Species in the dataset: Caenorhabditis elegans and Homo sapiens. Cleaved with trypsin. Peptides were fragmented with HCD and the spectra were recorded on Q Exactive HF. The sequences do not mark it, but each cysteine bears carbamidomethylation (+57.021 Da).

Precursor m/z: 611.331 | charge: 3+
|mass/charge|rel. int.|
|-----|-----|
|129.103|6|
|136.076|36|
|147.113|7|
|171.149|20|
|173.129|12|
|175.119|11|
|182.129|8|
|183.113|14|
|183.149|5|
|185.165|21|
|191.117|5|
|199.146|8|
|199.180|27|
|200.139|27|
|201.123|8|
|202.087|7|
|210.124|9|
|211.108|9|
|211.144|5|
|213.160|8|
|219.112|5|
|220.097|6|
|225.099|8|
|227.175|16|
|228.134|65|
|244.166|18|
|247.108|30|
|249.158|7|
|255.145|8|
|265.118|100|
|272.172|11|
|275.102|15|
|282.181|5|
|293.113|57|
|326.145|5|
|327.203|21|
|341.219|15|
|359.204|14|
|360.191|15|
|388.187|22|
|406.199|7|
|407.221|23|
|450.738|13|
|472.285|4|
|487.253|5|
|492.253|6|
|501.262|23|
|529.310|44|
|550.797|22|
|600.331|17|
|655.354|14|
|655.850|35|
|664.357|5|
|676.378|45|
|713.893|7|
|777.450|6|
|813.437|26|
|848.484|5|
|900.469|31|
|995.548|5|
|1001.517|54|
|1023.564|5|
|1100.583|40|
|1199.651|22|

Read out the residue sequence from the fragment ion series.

Precursor: m/z 611.331; charge: 3+; neutral mass: 1830.971 Da.

Reading from the C-terminal end, the y series starts at water plus a proton (19.018):
y1 175.119: +156.101 = R
y2 272.172: +97.053 = P
y3 359.204: +87.032 = S
y4 472.285: +113.081 = L/I
y5 529.310: +57.025 = G
y6 676.378: +147.068 = F
y7 813.437: +137.059 = H
y8 900.469: +87.032 = S
y9 1001.517: +101.048 = T
y10 1100.583: +99.066 = V
y11 1199.651: +99.068 = V
Going from the last y ion to the whole peptide (MH+): 632.33 = a stretch that the mass alone does not identify

We read the b series from the N-terminus, starting from a proton (1.007):
b2 293.113: +292.106 = a gap, perhaps E + Y
b3 406.199: +113.086 = L/I

Between the cleavages of b 406.199 and y 1199.651, by the precursor mass: 227.14 = a gap, perhaps A + R, or L/I + N, or Q + V

The steps fix [292.106]L[227.14]VVTSHFGLSPR, where a mass stands for residues that they leave open. Read L as L or I.

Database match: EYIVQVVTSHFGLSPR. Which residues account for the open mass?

292.106: EY, 292.106 by calculation
227.14: VQ, 227.127 by calculation
Peptide mass: 1830.963 Da (calculated).

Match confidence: 0.99
Peak labels: y1 175.12, y2 272.17, y3 359.20, y4 472.29, y5 529.31, y6 676.38, y7 813.44, y7^2 407.22, y8 900.47, y8^2 450.74, y9 1001.52, y9^2 501.26, y10 1100.58, y10^2 550.80, y11 1199.65, y11^2 600.33, y12^2 664.36, y13^2 713.89, b2 293.11, b3 406.20, y2-17 255.15, y4-17^2 228.13, y9-18^2 492.25, y12-18^2 655.35, y12-17^2 655.85, b2-18 275.10, b3-18 388.19, b4-18 487.25, a2 265.12, int VV-28 171.15, int VT-28 173.13, int VT-18 183.11, int IV-28 185.17, int VV 199.15, int VT 201.12, int IV 213.16, int SH 225.10, int TSH 326.15, int VQV 327.20, int IVQ 341.22, imm Y 136.08